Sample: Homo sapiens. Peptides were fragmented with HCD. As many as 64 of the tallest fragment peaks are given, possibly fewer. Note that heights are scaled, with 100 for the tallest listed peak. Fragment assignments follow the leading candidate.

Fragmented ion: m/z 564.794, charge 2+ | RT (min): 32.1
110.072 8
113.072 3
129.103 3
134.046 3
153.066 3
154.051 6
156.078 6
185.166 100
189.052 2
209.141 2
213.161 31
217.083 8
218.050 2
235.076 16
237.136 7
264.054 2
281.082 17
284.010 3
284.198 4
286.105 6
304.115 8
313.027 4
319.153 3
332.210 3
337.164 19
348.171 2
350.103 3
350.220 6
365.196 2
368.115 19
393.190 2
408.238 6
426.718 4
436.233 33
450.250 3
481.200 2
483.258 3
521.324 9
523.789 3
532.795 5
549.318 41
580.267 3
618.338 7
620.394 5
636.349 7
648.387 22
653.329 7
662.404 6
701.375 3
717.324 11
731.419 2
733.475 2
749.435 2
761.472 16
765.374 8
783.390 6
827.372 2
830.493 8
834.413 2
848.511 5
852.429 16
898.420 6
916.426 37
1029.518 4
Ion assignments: 134.046: y1 +D, 281.082: y2 +M(ox), 368.115: y3 +S, 481.200: y4 +L, 580.267: y5 +V, 717.324: y6 +H, 916.426: y8 +AQ, 1029.518: y9 +I, 213.161: b2 +VI, 284.198: b3 +A, 549.318: b5 +QH, 648.387: b6 +V, 761.472: b7 +L, 848.511: b8 +S, 217.083: y2-CH4SO, 304.115: y3-CH4SO, 350.103: y3-H2O, 653.329: y6-CH4SO, 827.372: y7-H2O, 852.429: y8-CH4SO, 898.420: y8-H2O, 830.493: b8-H2O, 185.166: a2, 521.324: a5, 620.394: a6, 733.475: a7, 532.795: precursor-CH4SO++, 209.141: int(HV-CO), 235.076: int(SM(ox)), 237.136: int(HV), 337.164: int(AQH), 350.220: int(HVL), 365.196: int(QHV), 436.233: int(AQHV), 450.250: int(IAQH), 110.072: imm H
Putative peptide: VIAQHVLSM(ox)D (confidence 0.99)
Modified residues: oxidation on M9
Calculated mass: 1127.5645 Da
Intensity explained: 82%
Cleavages seen: 9 of 9
From protein: Breast cancer anti-estrogen resistance protein 3 (BCAR3, O75815)
Location: 551-560
Taxon: Homo sapiens
Stretches of unproven order: none